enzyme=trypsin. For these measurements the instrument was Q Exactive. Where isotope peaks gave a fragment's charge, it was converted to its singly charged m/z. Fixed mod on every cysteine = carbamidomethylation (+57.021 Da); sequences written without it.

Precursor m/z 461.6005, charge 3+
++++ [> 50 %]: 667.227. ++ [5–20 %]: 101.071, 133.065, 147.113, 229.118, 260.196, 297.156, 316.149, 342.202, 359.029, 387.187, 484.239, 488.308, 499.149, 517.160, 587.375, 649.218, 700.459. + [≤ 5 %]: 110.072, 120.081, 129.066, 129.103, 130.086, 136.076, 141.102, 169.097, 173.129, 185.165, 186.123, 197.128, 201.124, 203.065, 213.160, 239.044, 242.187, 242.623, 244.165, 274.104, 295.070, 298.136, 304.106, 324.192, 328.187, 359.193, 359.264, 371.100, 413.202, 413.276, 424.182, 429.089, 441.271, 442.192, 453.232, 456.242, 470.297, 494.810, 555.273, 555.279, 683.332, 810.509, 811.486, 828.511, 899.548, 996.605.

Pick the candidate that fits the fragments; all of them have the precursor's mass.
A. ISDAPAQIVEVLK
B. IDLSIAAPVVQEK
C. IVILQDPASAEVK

It is A, ISDAPAQIVEVLK.

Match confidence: 99%
Peak labels: 587.375 y5, 700.459 y6, 387.187 b4, 488.308 y4, 147.113 y1, 101.071 Imm-Q, 260.196 y2, 484.239 b5, 297.156 int. PAQ, 342.202 int. IVE, 316.149 b3, 996.605 y9, 828.511 y7, 811.486 y7-17, 359.264 y3, 129.103 y1-18, 201.124 b2, 441.271 y8-18^2, 173.129 a2, 328.187 int. VEV, 555.279 b6, 130.086 y1-17, 810.509 y7-18, 274.104 int. SDA, 899.548 y8, 359.193 a4, 683.332 b7, 470.297 y4-18, 324.192 int. IVE-18, 298.136 b3-18, 242.187 y2-18, 456.242 a5